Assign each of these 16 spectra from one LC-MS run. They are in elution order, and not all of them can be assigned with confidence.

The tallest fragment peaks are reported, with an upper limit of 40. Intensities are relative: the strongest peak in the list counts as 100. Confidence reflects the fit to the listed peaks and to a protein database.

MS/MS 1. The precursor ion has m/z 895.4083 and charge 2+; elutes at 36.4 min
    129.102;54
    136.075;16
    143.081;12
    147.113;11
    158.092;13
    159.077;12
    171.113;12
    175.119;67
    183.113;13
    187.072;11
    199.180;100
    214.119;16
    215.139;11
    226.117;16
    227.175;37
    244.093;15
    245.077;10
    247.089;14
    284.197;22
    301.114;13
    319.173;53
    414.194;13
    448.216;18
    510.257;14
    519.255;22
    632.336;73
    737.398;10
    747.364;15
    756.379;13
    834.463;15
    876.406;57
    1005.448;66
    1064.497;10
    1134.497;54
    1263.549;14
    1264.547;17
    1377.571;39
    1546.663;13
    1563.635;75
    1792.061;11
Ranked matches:
1) ILGENEEEEDLAESGR (0.99)
Elemental formula: C72H116N20O33
From protein: Probable RNA-binding protein 19 (RBM19, Q9Y4C8)
Organism: Homo sapiens
Order not shown by the fragments: N5-E6, S14-G15
What each peak is:
a2	199.180
y14	1563.635
y6	632.336
y1	175.119
y9	1005.448
y8	876.406
y10	1134.497
y3	319.173
y12	1377.571
b2	227.175
b3	284.197
y5	519.255
y4	448.216
y7	747.364
internal EN	244.093
b5-NH3	510.257
y1-NH3	158.092
internal GEN	301.114
internal LG	171.113
internal GE-CO	159.077
internal GE	187.072
internal ED	245.077

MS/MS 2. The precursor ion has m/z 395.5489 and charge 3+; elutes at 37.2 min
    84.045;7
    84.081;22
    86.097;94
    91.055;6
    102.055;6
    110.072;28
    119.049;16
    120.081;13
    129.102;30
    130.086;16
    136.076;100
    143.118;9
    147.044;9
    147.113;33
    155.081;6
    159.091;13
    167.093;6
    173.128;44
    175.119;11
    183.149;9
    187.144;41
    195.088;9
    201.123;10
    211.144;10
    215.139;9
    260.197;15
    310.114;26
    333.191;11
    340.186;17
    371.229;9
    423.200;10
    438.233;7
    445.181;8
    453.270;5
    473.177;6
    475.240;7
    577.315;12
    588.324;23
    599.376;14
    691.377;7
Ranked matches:
1) YDGHLPIEIK (0.90)
Elemental formula: C55H85N13O16
From protein: Nicotinamide phosphoribosyltransferase (NAMPT, P43490)
Organism: Homo sapiens
Order not shown by the fragments: Y1-H4, P6-E8
What each peak is:
Y immonium	136.076
L/I immonium	86.097
y1	147.113
y1-H2O	129.102
H immonium	110.072
internal DGH	310.114
K-NH3 immonium	84.081
internal PIE	340.186
y1-NH3	130.086
y2	260.197
y5	599.376
internal DGHL	423.200
internal LP	211.144
internal LP-CO	183.149
internal GH	195.088
y3-H2O	371.229
a4	445.181
E-H2O immonium	84.045
E immonium	102.055
b4	473.177
internal GH-CO	167.093
internal LPIE	453.270

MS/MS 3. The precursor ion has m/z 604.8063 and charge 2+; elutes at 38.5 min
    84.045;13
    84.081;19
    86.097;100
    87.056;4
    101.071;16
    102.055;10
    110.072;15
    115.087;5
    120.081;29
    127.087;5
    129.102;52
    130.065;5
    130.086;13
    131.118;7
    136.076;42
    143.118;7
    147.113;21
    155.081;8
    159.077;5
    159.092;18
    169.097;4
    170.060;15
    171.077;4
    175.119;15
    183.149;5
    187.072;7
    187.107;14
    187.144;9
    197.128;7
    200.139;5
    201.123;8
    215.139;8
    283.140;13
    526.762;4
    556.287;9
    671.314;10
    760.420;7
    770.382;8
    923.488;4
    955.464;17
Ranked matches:
1) GVPGQVDFYAR (0.99)
Elemental formula: C55H81N15O16
From protein: [Pyruvate dehydrogenase (acetyl-transferring)] kinase isozyme 1, mitochondrial (PDK1, Q15118)
Organism: Homo sapiens
Order not shown by the fragments: G1-V2, G4-Q5, F8-A10
What each peak is:
a2	129.102
Y immonium	136.076
F immonium	120.081
y8	955.464
Q immonium	101.071
y1	175.119
internal PGQ	283.140
Q-NH3 immonium	84.045
y5	671.314
y4	556.287
y6	770.382
y9²⁺	526.762

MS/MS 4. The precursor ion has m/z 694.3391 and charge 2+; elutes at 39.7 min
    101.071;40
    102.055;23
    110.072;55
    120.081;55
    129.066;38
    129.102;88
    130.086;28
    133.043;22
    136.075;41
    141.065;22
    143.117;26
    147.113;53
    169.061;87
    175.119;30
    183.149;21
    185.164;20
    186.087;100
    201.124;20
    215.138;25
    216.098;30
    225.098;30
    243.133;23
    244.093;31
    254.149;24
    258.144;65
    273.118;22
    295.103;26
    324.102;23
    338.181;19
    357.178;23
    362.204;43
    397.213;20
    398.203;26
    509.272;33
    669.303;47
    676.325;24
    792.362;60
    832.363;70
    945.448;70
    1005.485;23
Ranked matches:
1) GQSGIIYC[+57.0215]FSQK (0.99)
Elemental formula: C61H94N16O19S
From protein: ATP-dependent DNA helicase Q1 (RECQL, P46063)
Organism: Homo sapiens
Order not shown by the fragments: G1-Q2, G4-I5, S10-Q11
What each peak is:
b2	186.087
y1-H2O	129.102
b2-NH3	169.061
y6	832.363
y7	945.448
y2-NH3	258.144
F immonium	120.081
y1	147.113
y5	669.303
y3	362.204
Y immonium	136.075
Q immonium	101.071
y4	509.272
internal QS	216.098
y1-NH3	130.086
internal YC[+57.0215]	324.102
b3	273.118
C(cam) immonium	133.043

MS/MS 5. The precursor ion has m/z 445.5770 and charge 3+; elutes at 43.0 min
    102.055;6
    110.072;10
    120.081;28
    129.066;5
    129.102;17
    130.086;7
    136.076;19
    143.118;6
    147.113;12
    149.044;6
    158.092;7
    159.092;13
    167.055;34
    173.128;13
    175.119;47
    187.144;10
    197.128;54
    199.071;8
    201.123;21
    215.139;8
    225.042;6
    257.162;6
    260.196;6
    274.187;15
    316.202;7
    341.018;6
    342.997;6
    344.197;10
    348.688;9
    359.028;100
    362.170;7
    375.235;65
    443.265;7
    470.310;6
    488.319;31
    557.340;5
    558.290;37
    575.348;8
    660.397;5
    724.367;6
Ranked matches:
1) SLTESLESILSR (0.90)
Elemental formula: C56H99N15O22
From protein: TBC1 domain family member 1 (TBC1D1, Q86TI0)
Organism: Homo sapiens
Order not shown by the fragments: S1-L2, T3-E7, L10-S11
What each peak is:
y3	375.235
y1	175.119
y4	488.319
b2	201.123
a2	173.128
y5	575.348
y1-NH3	158.092
E immonium	102.055
y4-H2O	470.310
y5-H2O	557.340

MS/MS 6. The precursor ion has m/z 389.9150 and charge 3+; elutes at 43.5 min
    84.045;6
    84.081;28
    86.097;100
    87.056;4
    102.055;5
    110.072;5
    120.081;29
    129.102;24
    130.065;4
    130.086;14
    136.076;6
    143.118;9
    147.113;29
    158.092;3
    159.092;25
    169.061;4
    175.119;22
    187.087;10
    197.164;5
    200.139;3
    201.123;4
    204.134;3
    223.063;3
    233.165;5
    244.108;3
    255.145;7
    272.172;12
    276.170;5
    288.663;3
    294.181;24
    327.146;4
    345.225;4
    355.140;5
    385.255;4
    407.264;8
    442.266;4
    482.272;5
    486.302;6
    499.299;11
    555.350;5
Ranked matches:
1) KNGRILTLPR (0.90)
2) KIEALLNLPR isolated at M+1 (0.05)
The evidence is split between these peptides.
Elemental formula: C51H94N18O13
From protein: Insulin receptor (INSR, P06213)
Organism: Homo sapiens
Order not shown by the fragments: K1-L6
What each peak is (first sequence):
L/I immonium	86.097
K-NH3 immonium	84.081
y1	175.119
y2	272.172
y2-NH3	255.145
y4	486.302
b5-H2O²⁺	276.170
N immonium	87.056
y3	385.255
y1-NH3	158.092

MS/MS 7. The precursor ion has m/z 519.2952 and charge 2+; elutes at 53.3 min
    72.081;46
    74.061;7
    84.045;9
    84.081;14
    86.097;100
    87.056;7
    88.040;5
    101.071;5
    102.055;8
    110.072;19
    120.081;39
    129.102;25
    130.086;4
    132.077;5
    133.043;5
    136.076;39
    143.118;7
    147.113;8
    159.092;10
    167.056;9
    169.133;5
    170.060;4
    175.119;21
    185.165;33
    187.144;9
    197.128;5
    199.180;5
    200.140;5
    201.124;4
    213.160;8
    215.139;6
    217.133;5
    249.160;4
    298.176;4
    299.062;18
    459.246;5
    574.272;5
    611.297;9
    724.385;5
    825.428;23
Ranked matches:
1) VITLC[+57.0215]LYR (0.99)
Elemental formula: C47H80N12O12S
From protein: Cleavage and polyadenylation specificity factor subunit 1 (CPSF1, Q10570)
Organism: Homo sapiens
Order not shown by the fragments: V1-I2, C5-Y7
What each peak is:
L/I immonium	86.097
V immonium	72.081
Y immonium	136.076
a2	185.165
y6	825.428
y1	175.119
y4	611.297
internal IT-CO	187.144
b2	213.160
T immonium	74.061
internal IT	215.139
C(cam) immonium	133.043
y5	724.385
internal IT-H2O	197.128

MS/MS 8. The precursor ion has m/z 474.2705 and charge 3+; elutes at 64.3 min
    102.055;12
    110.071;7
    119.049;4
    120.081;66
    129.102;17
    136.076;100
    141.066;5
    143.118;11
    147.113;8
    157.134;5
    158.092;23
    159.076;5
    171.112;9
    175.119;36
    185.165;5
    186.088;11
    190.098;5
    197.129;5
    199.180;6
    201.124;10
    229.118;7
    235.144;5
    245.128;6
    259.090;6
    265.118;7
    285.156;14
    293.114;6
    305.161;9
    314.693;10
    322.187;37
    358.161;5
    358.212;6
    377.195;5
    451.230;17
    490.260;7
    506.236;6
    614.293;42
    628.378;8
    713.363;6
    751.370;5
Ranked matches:
1) KAPFLLNFSVER (0.90)
Elemental formula: C67H105N17O17
From protein: Transcription termination factor 3, mitochondrial (MTERF3, Q96E29)
Organism: Homo sapiens
Order not shown by the fragments: K1-L6, N7-F8, S9-E11
What each peak is:
F immonium	120.081
y1	175.119
y1-NH3	158.092
E immonium	102.055
y4	490.260
internal PFL	358.212
y6	751.370
Looks chimeric with: NAVEEYVYEFR, charge 3, m/z 473.56; its peaks: b2 186.088, b3 285.156, y2 322.187, y3 451.230, y4 614.293, y5 713.363

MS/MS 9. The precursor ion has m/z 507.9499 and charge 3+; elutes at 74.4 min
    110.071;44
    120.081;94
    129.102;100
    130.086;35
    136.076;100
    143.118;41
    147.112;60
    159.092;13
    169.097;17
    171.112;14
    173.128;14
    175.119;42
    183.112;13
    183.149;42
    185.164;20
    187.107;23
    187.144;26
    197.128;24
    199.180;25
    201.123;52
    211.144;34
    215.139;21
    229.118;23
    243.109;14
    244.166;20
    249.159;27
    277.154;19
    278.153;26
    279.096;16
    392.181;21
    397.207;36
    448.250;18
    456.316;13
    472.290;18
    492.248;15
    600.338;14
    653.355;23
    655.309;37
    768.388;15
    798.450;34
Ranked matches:
1) NQLSALPPELGNLR (0.90)
Elemental formula: C66H112N20O21
From protein: Protein scribble homolog (SCRIB, Q14160)
Organism: Homo sapiens
Order not shown by the fragments: N1-Q2, L3-L6, P8-L13
What each peak is:
y1	175.119
y7	798.450
y8²⁺	448.250
b2	243.109

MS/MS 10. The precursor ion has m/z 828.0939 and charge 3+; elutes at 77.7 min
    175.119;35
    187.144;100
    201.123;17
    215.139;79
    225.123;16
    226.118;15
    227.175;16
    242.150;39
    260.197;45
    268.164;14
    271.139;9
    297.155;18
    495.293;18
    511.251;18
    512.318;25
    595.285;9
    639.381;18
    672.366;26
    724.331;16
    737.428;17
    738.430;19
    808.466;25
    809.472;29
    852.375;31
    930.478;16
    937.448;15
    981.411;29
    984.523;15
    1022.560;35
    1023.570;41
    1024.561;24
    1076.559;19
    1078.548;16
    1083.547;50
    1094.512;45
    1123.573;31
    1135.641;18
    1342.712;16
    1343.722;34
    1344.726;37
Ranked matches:
1) TLITVAHTDGNYLGNSWHEILK (0.90)
Elemental formula: C112H172N30O34
Order not shown by the fragments: T1-L2, I3-N11, Y12-L13, G14-W17, H18-E19, L21-K22
What each peak is:
y3²⁺	187.144
b2	215.139
y9	1083.547
y2	260.197
b11	1123.573
y5	639.381

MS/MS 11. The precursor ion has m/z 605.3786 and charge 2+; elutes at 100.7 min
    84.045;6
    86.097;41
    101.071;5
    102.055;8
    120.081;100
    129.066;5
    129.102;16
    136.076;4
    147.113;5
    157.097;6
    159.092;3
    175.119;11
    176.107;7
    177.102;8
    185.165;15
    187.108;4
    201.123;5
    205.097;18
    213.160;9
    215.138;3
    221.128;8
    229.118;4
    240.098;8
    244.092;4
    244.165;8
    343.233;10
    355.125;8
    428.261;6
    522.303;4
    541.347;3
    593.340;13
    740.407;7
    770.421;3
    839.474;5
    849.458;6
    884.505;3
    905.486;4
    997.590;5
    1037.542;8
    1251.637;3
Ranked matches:
1) LVLADLLEPVK (0.90)
Elemental formula: C57H100N12O16
From protein: U3 small nucleolar RNA-associated protein 14 homolog A (UTP14A, Q9BVJ6)
Organism: Homo sapiens
Order not shown by the fragments: L1-V2, A4-E8, P9-V10
What each peak is:
L/I immonium	86.097
y1-H2O	129.102
a2	185.165
y3	343.233
b2	213.160
E immonium	102.055
E-H2O immonium	84.045
y1	147.113
y9	997.590
y8	884.505

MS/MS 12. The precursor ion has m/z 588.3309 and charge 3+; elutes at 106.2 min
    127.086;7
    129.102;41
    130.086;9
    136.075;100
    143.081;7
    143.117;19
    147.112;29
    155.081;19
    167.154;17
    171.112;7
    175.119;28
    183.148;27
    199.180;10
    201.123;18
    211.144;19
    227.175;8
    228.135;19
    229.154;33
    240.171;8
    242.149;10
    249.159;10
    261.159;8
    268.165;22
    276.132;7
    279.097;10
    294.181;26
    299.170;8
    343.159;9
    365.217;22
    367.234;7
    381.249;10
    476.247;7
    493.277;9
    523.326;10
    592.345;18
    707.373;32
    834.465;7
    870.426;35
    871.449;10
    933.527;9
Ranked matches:
1) AALGPLVTGLYDVQAFK (0.99)
Elemental formula: C83H131N19O23
From protein: Uridine 5'-monophosphate synthase (UMPS, P11172)
Organism: Homo sapiens
Order not shown by the fragments: L3-L6, V7-L10
What each peak is:
Y immonium	136.075
y1-H2O	129.102
y7	870.426
y6	707.373
y1	147.112
internal PL-CO	183.148
y2	294.181
y3	365.217
internal LGP	268.165
internal LG-CO	143.117
internal GP	155.081
internal VQ	228.135
internal PL	211.144
internal VT	201.123
y5	592.345
internal YD	279.097
internal ALG	242.149
b6	523.326
internal LGPL	381.249
y1-NH3	130.086
internal DVQ	343.159
y4	493.277
internal VQA	299.170
internal LG	171.112
b2	143.081
internal GP-CO	127.086
internal GPLV	367.234
y4-NH3	476.247

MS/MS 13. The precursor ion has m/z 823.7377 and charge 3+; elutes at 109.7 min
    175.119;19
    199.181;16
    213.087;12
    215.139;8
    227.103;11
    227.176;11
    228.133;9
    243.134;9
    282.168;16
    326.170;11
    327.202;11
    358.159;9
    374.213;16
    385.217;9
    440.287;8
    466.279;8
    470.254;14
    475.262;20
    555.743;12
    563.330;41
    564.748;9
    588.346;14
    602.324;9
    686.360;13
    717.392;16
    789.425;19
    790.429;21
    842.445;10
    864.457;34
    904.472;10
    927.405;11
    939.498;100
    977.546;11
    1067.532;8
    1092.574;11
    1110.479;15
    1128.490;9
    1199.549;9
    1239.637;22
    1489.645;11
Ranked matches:
1) ETIEDVEEMLNNLPGVTSVHSR (0.60)
2) something else (0.40)
What each peak is:
y9	939.498
y1	175.119
y9²⁺	470.254
y6	686.360
b2-H2O	213.087
b3-H2O	326.170
y8	842.445
internal IED	358.159

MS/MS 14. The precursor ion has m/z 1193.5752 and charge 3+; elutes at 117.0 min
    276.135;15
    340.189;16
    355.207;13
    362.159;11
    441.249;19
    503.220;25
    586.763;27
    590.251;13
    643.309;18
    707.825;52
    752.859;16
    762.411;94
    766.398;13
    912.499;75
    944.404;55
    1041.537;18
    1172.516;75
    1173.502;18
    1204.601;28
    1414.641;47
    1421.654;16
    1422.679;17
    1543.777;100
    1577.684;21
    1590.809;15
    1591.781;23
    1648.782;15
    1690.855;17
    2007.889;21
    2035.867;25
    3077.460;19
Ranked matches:
1) SRGSDSPAADVEIEYVTEEPEIYEPNFIFFK (0.90)
Elemental formula: C163H236N36O55
From protein: Splicing factor 3B subunit 2 (SF3B2, Q13435)
Organism: Homo sapiens
Order not shown by the fragments: S1-D5, P7-D10, V11-E12, Y15-E19, P20-I22, P25-I28, F29-K31
What each peak is:
y12	1543.777
b12	1172.516
y7	912.499
b10	944.404
b14²⁺	707.825
b14	1414.641
y9	1204.601
b12²⁺	586.763
b5	503.220
y3	441.249
b13²⁺	643.309
y8	1041.537
internal PEI	340.189
b6	590.251

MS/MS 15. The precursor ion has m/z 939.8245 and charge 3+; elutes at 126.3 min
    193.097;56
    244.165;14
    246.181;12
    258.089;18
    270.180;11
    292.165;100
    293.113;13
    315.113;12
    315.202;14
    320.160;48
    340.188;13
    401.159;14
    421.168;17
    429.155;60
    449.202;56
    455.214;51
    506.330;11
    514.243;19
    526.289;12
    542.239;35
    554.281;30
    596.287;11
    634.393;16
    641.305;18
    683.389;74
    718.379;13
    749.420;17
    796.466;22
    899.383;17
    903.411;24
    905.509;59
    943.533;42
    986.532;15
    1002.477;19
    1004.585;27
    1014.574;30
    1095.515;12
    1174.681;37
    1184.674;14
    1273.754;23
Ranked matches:
1) YEQLLALC[+57.0215]VTDPETGLAFLPLSGGPR (0.90)
Elemental formula: C127H201N31O39S
From protein: Epiplakin (EPPK1, P58107)
Organism: Homo sapiens
Order not shown by the fragments: Y1-E2, L4-A6, L7-T14, G15-L16, P20-R26
What each peak is:
y7	683.389
y9	943.533
y10	1014.574
y8	796.466
b3	421.168
y12	1184.674
b2	293.113
b6	718.379

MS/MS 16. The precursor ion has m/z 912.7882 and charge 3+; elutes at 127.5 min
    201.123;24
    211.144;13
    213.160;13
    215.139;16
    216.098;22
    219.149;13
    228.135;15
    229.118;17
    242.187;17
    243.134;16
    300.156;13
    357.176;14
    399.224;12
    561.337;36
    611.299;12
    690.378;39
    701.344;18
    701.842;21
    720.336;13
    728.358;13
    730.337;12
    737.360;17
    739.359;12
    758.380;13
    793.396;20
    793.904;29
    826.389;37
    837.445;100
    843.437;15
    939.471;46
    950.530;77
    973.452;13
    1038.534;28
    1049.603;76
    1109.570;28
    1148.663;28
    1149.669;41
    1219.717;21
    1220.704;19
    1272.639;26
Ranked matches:
1) SQNYNIFQLENLYAVISQC[+57.0215]IYR (0.90)
Elemental formula: C123H186N32O37S
From protein: ATPase family AAA domain-containing protein 2 (ATAD2, Q6PL18)
Organism: Homo sapiens
Order not shown by the fragments: S1-Q2, N3-I6, F7-L12, C19-R22
What each peak is:
y7	939.471
y6	826.389
y8	1038.534
y9	1109.570
y10	1272.639
b2	216.098
internal LEN	357.176
b6	720.336
y4	611.299
y5	739.359
Looks chimeric with: IKEDEDDKTVLDLAVVLFETATLR, charge 3, m/z 911.83; its peaks: b2 242.187, y5 561.337, y6 690.378, y7 837.445, y8 950.530, b8 973.452, y9 1049.603, y10 1148.663

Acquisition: In terms of species, the sample is from Homo sapiens. Sample conditions: strain: RT-112; material: cultured cells; genotype: HDAC5 overexpression (lentiviral); health: urothelial carcinoma; medium: DMEM GlutaMAX with 10% fetal calf serum. Proteins were digested with trypsin. For these measurements the instrument was Q Exactive and fragmentation was done by HCD.